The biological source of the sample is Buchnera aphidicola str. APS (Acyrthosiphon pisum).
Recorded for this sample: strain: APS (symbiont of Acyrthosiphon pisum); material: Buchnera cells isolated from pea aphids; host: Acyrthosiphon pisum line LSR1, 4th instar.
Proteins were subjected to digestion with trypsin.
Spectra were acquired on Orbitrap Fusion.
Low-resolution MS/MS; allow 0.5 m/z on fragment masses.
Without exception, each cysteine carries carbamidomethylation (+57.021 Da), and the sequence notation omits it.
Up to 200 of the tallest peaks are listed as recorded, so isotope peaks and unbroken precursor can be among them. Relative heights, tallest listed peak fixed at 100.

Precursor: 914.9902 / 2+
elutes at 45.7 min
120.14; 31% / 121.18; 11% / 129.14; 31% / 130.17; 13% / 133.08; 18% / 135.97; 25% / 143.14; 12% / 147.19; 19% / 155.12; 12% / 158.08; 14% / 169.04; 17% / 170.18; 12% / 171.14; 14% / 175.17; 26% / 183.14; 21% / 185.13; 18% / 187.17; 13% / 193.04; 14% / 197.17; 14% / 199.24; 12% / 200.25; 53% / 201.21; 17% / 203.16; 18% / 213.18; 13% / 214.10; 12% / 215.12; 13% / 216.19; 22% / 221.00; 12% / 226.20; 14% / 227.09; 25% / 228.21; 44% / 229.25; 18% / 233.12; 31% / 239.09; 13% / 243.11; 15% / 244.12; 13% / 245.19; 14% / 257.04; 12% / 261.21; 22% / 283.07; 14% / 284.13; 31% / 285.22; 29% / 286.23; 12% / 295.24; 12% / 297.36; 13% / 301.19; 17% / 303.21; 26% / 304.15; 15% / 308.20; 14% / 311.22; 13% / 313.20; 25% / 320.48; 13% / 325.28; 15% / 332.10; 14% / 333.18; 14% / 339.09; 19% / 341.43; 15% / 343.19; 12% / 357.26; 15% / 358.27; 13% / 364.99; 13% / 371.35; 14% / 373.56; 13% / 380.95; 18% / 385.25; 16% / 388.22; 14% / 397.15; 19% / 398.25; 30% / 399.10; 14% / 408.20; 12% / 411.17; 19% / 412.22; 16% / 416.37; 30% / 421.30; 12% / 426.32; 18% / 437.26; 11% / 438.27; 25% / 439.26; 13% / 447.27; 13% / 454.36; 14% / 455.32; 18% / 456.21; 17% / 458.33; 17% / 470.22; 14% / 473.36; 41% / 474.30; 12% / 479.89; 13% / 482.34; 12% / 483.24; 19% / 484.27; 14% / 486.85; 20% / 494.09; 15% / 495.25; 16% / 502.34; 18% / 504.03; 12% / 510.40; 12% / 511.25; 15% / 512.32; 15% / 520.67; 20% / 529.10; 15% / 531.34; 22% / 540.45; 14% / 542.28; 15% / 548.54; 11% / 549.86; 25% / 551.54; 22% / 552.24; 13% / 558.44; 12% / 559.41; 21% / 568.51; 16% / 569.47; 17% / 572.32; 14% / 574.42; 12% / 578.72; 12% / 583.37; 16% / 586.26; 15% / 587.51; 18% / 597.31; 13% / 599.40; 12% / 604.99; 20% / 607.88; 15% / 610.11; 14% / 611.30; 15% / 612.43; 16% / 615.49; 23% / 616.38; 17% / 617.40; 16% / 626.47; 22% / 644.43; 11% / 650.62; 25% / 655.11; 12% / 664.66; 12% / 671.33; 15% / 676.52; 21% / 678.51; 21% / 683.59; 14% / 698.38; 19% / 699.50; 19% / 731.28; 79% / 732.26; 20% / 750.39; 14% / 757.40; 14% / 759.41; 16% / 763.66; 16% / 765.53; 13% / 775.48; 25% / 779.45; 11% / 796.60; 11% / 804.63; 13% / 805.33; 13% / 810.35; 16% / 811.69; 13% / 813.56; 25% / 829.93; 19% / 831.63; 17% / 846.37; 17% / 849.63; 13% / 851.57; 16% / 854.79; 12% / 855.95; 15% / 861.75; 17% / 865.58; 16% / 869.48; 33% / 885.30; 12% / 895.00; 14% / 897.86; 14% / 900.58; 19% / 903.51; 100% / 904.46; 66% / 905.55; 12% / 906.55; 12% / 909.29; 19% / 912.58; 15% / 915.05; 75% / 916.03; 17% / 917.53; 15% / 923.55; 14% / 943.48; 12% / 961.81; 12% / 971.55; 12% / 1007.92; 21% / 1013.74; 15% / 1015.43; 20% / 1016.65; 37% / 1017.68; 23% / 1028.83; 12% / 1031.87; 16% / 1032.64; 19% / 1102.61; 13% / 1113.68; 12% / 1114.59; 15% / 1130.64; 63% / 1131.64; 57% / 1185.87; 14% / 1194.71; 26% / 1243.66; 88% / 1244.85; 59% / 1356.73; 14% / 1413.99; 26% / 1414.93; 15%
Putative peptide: STNLGILNIGDSINIER
Certainty: 99%
Modifications: none | Molecular formula: C77H133N23O28 | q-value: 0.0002 | Source protein: Riboflavin synthase (ribE, P57212) | Protein positions: 70-86
Fragment assignments: 171.14 -> b2-H2O, 175.17 -> y1, 303.21 -> b3, 398.25 -> b4-H2O, 416.37 -> b4, 455.32 -> b5-H2O, 473.36 -> b5, 474.30 -> b5 isotope, 531.34 -> y4, 586.26 -> b6, 644.43 -> y5, 699.50 -> b7, 731.28 -> y6, 732.26 -> y6 isotope, 813.56 -> b8, 846.37 -> y7, 903.51 -> y8, 904.46 -> y8 isotope, 1016.65 -> y9, 1017.68 -> y9 isotope, 1130.64 -> y10, 1131.64 -> y10 isotope, 1243.66 -> y11, 1244.85 -> y11 isotope, 1356.73 -> y12